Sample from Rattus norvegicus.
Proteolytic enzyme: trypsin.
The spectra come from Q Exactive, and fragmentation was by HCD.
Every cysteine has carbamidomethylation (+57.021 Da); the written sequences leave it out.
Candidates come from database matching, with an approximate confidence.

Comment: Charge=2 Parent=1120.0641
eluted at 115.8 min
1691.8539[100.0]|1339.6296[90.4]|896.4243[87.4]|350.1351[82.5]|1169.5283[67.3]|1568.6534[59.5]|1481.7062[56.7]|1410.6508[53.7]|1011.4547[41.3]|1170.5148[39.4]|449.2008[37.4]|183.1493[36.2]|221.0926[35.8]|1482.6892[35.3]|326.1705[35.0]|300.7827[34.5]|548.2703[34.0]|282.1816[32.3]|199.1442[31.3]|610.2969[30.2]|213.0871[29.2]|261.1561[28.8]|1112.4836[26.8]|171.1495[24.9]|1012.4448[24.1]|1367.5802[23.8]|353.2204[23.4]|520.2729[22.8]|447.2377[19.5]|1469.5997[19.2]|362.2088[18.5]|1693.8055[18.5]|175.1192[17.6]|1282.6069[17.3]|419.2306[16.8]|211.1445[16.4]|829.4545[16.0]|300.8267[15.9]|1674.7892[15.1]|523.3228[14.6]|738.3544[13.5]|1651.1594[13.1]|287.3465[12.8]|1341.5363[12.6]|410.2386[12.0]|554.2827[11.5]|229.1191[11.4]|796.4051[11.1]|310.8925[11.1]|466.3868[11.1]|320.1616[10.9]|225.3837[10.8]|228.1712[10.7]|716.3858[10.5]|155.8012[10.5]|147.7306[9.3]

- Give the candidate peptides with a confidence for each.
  {"VVYGEPIAAGLGTDGTQYWNK": 0.90}

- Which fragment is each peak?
  171.1495 → a2
183.1493 → int(PI-CO)
199.1442 → b2
211.1445 → int(PI)
221.0926 → int(YG)
261.1561 → y2
282.1816 → int(PIA)
320.1616 → int(VYG)
350.1351 → int(YGE)
353.2204 → int(PIAA)
362.2088 → b3
410.2386 → int(PIAAG)
419.2306 → b4
447.2377 → y3
449.2008 → int(VYGE)
523.3228 → int(PIAAGL)
548.2703 → b5
610.2969 → y4
738.3544 → y5
829.4545 → b8
896.4243 → y7
1011.4547 → y8
1112.4836 → y9
1169.5283 → y10
1282.6069 → y11
1339.6296 → y12
1410.6508 → y13
1481.7062 → y14
1674.7892 → y16-NH3
1691.8539 → y16

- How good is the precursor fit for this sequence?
  The m/z should be 1120.0551 in theory, so the error is +8.0 ppm.

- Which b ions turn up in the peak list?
  b2, b3, b4, b5 and b8.

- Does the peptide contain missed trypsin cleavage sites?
  Zero missed sites.

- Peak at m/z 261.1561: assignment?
  m/z 261.1561 is assigned as y2, that is, the last 2 residues (NK), charge 1+.